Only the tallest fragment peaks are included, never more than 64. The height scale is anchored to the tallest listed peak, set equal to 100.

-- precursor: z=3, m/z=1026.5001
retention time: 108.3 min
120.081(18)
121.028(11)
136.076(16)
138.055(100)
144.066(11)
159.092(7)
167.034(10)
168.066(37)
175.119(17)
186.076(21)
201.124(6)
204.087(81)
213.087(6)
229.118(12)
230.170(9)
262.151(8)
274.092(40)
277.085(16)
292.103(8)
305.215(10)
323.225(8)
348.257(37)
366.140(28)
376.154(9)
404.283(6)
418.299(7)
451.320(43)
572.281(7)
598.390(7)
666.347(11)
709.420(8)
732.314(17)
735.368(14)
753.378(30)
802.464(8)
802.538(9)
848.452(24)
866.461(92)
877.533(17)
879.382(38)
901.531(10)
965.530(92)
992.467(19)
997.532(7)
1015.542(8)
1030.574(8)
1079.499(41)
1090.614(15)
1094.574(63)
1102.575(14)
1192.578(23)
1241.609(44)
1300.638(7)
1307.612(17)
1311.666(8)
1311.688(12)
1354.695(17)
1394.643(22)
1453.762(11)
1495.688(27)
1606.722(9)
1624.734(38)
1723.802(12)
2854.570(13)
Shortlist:
- (+304.21)-M(+15.99)VDSLVEM(+15.99)LVETSDLSIFC(+57.02)FYSR	near certain
Mods: a TMTpro tag on the N-terminus, oxidation on M1, oxidation on M8 and carbamidomethylation on C19 | Elemental formula: C129[13C]7H214N28[15N]2O44S3 | Theoretical neutral mass: 3076.4768 Da | Explained intensity: 58% | Source protein: Nck-associated protein 1 (Nckap1, P55161) | Residues: 525-547 | Measured neutral mass: 3076.478 Da | Order not shown by the fragments: M1-D3, F20-Y21
Fragment annotation: y1 at 175.119; y2 at 262.151; y4 at 572.281; y5 at 732.314; y6 at 879.382; y7 at 992.467; y8 at 1079.499; y9 at 1192.578; y10 at 1307.612; y11 at 1394.643; y12 at 1495.688; y13 at 1624.734; y14 at 1723.802; b3 at 666.347; b4 at 753.378; b5 at 866.461; b6 at 965.530; b7 at 1094.574; b8 at 1241.609; b9 at 1354.695; b10 at 1453.762; y13-H2O at 1606.722; b4-H2O at 735.368; b5-CH4SO at 802.464; b5-H2O at 848.452; b6-CH4SO at 901.531; b7-CH4SO at 1030.574; internal SL at 201.124; internal VE at 229.118; internal EM(+15.99) at 277.085; internal VEM(+15.99) at 376.154; Imm-F at 120.081; Imm-Y at 136.076; tag ion at 305.215

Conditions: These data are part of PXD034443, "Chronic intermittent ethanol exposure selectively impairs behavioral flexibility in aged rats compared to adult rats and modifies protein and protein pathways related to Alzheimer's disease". Sample source (organism): Rattus norvegicus. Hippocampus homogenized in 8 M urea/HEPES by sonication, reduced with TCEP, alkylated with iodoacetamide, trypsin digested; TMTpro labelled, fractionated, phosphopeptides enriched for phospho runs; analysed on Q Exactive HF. Sample conditions: material: hippocampus; time: young adult (8 weeks old at start); tmt mix: ethanol gavage and water gavage rats; fraction: 7. Enzyme: trypsin. Acquisition instrument: Q Exactive HF.